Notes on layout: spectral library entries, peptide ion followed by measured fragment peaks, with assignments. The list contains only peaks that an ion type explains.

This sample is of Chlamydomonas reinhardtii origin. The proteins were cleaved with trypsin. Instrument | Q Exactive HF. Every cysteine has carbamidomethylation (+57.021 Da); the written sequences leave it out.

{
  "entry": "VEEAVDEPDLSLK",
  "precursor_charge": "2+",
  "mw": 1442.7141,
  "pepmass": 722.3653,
  "mass": [1015.533, 672.395, 916.466, 201.123, 229.118, 429.200, 129.102, 260.196, 358.164, 147.113, 130.086],
  "ab": [100, 68, 65, 26, 25, 24, 20, 17, 15, 14, 7],
  "ann": ["y9+", "y6+", "y8+", "a2+", "b2+", "b4+", "y1-H2O+", "y2+", "b3+", "y1+", "y1-NH3+"]
}
Certainty: 0.99

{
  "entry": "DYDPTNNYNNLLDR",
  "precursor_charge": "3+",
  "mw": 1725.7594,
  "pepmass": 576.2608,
  "mass": [744.400, 251.103, 907.461, 1219.558, 630.355, 403.230, 727.375, 1021.503, 516.315, 136.076, 175.119, 279.098],
  "ab": [100, 57, 45, 42, 39, 38, 28, 25, 25, 21, 21, 15],
  "ann": ["y6+", "a2+", "y7+", "y10-NH3+", "y5+", "y3+", "y6-NH3+", "y8+", "y4+", "immonium Y", "y1+", "b2+"]
}
Certainty: 0.99